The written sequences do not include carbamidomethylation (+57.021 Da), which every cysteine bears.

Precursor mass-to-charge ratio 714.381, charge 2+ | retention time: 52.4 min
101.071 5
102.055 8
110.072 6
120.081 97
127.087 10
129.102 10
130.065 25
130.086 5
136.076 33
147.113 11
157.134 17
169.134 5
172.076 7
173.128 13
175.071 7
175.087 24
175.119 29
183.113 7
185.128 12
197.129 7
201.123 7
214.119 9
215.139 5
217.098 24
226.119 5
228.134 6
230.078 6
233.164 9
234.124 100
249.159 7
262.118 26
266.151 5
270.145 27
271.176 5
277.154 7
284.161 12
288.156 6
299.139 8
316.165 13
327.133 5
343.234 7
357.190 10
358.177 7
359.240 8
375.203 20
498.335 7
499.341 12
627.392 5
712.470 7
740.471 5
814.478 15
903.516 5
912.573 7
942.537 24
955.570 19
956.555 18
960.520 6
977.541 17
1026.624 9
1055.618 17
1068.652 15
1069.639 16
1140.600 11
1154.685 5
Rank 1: SSLYYVNLEAIR, 99%
Elemental formula: C65H102N16O20
Calculated mass: 1426.7456 Da
Bond coverage: 6 of 11
Residues the ladder does not order: V6-E9, A10-I11
Explained peaks:
Imm-Y: 136.076
y1+: 175.119
b3-H2O+: 270.145
y8+: 977.541
y7+: 814.478
y9+: 1140.600
Imm-E: 102.055
y3+: 359.240
b2+: 175.071
y8-NH3+: 960.520
b3+: 288.156
y2-NH3+: 271.176
Probable second peptide in the scan: NFLAGEEDNVISQVERPVK (3+, m/z 715.37): y1+ 147.113, b2+ 262.118, y3+ 343.234, b3+ 375.203, y8+ 942.537, y9+ 1055.618, y10+ 1154.685

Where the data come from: Digestion of the proteins employed trypsin. Method used for fragmentation: HCD.